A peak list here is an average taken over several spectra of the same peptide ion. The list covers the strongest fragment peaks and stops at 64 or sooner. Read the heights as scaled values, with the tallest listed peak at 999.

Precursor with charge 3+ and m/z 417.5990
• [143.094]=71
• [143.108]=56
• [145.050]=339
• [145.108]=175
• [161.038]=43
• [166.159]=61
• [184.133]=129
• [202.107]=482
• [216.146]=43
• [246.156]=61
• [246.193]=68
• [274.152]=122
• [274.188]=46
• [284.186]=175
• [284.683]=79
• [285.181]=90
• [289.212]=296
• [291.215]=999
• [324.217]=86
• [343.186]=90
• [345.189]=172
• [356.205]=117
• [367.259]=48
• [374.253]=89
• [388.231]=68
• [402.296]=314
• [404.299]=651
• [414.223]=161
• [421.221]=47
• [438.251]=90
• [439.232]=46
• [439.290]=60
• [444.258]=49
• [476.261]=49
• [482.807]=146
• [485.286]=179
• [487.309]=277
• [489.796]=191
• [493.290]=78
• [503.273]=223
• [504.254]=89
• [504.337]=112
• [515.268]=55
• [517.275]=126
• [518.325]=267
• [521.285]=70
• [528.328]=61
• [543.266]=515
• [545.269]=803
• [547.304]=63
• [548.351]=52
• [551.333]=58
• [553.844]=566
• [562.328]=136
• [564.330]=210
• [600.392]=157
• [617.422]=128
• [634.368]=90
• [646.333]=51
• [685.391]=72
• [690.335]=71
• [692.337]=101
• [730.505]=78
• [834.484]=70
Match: (+144.10)-AASFLIGRK(+144.10) (0.99)
Modifications: an iTRAQ 4-plex tag on the N-terminus and an iTRAQ 4-plex tag on K9 | Theoretical neutral mass: 1249.7750 Da | Intensity explained: 29% | Bond coverage: 7 of 8 | Residues whose order the peaks leave open: G7-R8
Fragment matches: 145.11 [whole tag], 216.15 [b1], 274.19 [y1-NH3], 291.22 [y1], 356.21 [b3-H2O], 439.29 [y6 2+], 482.81 [y7 2+], 487.31 [y3-NH3], 493.29 [a4], 503.27 [b4-H2O], 504.34 [y3], 518.33 [y8 2+], 521.29 [b4], 600.39 [y4-NH3], 617.42 [y4], 634.37 [b5], 730.51 [y5]

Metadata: The sample was taken from Plasmodium falciparum. The spectra were recorded with HCD fragmentation.